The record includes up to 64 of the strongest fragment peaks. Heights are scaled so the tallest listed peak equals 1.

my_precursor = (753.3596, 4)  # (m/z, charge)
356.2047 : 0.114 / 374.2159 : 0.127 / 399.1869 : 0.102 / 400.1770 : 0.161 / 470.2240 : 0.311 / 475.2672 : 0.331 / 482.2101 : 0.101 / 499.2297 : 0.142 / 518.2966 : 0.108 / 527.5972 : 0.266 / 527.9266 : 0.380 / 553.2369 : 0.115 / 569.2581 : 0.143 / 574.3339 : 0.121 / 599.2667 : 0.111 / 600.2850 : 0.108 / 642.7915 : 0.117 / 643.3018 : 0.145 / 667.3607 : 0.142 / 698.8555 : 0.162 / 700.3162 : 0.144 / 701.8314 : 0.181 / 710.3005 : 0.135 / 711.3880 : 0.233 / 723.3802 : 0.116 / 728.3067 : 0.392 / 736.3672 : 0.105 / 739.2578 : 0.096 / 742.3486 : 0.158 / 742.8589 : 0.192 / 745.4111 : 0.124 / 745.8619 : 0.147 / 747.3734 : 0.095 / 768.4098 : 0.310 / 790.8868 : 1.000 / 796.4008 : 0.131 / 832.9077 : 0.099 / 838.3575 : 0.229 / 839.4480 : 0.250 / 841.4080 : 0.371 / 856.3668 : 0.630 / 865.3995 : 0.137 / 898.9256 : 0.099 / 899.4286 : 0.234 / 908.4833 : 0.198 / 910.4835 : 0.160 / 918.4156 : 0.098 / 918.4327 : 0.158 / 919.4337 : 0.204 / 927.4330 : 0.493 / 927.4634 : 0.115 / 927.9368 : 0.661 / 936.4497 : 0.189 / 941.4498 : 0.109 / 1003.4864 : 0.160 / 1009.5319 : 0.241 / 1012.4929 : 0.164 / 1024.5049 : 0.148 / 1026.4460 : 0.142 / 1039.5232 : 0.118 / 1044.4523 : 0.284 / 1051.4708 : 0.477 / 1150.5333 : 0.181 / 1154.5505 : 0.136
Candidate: STPTAEAEEAGIGDTPSLEDEAAGHVTQAR
Probability correct: 99%
Modified residues: none
Chemical formula: C123H196N36O52
Theoretical neutral mass: 3009.3799 Da
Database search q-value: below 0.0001
Source protein: Isoform Tau-B of Microtubule-associated protein tau (MAPT, P10636-4)
Organism: Homo sapiens
Measured neutral mass: 3009.409 Da
Fragment assignments:
mz,ion
356.2047,y6++
374.2159,y3
399.1869,PTAE internal
470.2240,PTAEA internal
475.2672,y4
527.5972,y15+++
527.9266,y15+++ 13C
569.2581,b6-H2O
574.3339,y5
599.2667,PTAEAE internal
698.8555,y13++
711.3880,y6
742.3486,y14++
768.4098,y7
790.8868,y15++
832.9077,y16-NH3++
839.4480,y8
841.4080,y16++
898.9256,y17++
910.4835,y9
918.4327,y18-H2O++
927.4330,y18++
927.9368,y18++ 13C
941.4498,y28+++
1003.4864,y20-H2O++
1012.4929,y20++
1026.4460,b11-H2O
1039.5232,y10
1044.4523,b11
1154.5505,y11

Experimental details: The sample was obtained from Homo sapiens. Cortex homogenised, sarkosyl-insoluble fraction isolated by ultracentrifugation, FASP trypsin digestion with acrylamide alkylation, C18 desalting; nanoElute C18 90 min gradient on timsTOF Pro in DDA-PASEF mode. The sample: material: cerebral cortex; clinical group: chronic traumatic encephalopathy; extract: sarkosyl-insoluble fraction. The protease here was trypsin. Measurements were performed with timsTOF Pro as the instrument.